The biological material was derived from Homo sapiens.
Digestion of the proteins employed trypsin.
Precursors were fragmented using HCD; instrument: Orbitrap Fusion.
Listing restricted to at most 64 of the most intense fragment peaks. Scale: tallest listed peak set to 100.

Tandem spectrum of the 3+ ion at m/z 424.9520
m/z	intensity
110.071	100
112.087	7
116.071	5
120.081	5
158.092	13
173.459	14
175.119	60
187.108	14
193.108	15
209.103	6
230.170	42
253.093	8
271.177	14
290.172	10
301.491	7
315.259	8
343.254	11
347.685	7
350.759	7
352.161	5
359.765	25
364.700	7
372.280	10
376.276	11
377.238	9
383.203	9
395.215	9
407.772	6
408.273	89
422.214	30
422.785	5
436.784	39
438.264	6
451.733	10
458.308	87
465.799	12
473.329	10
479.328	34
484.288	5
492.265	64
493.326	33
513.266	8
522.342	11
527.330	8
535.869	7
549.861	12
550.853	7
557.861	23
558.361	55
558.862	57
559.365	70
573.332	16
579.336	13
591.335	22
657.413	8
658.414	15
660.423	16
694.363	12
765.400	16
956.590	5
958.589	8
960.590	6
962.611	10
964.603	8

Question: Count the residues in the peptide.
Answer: 7 residues long.

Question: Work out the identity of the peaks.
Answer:
Imm-R-NH3 112.09
y1-NH3 158.09
y1 175.12
whole tag 230.17
y2-NH3 271.18
a1 315.26
b1 343.25
b2^2 350.76
b3^2 408.27
b4^2 436.78
y4 458.31
y6^2 465.80
b5^2 493.33
y5 573.33

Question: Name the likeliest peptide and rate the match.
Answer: (tmt)-IK(tmt)N(deam)GILR
Certainty: very strong

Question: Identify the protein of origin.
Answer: Carnitine O-palmitoyltransferase 1, muscle isoform (CPT1B, Q92523), residues 46 to 52.

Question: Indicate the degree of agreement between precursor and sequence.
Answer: The calculated value is m/z 424.9516, and the resulting error is +0.8 ppm.

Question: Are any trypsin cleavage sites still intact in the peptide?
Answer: n = 1; after K2.

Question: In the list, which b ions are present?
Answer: b1, b2, b3, b4 and b5.